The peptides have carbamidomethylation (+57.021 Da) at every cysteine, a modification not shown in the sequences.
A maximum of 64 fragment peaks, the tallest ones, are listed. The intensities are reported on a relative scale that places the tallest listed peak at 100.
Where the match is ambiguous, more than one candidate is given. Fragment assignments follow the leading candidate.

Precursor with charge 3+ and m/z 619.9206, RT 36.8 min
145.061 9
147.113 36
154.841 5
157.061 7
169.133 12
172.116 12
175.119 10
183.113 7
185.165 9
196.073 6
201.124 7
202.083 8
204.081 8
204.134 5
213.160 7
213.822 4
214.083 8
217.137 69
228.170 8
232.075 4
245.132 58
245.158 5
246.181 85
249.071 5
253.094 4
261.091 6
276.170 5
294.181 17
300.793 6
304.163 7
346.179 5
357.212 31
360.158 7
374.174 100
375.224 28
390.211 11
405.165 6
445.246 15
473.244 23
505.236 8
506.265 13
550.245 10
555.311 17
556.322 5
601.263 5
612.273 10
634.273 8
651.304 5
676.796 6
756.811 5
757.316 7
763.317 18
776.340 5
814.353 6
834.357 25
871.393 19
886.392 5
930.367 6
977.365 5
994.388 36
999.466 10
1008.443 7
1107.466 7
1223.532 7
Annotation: 147.113 y1 +K, 294.181 y2 +F, 651.304 y5 +NNE, 871.393 y7 +GY, 1008.443 y8 +H, 1223.532 y11 +GGT, 612.273 y11^2+, 676.796 y12^2+ +E, 756.811 y13^2+ +C, 145.061 b2 +GS, 276.170 y2-H2O, 214.083 b3-H2O, 757.316 y13^2+ isotope
Match: GSSNCEGGTHGYNNEFK 90%
Theoretical neutral mass: 1856.7384 Da; Error: +0.9 ppm; Source protein: Ectonucleotide pyrophosphatase/phosphodiesterase family member 3 (Enpp3, P97675); Location: 474-490; Protein's organism: Rattus norvegicus; Neutral mass: 1856.740 Da

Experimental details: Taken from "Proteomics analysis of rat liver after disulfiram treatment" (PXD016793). The sample was sourced from Rattus norvegicus. Sample conditions: strain: Sprague-Dawley; material: liver; treatment: disulfiram; dose: 100 mg/kg body weight; medium: standard diet; time: 12 weeks. For digestion, trypsin was used. Fragmentation was carried out by HCD, with Q Exactive as the instrument.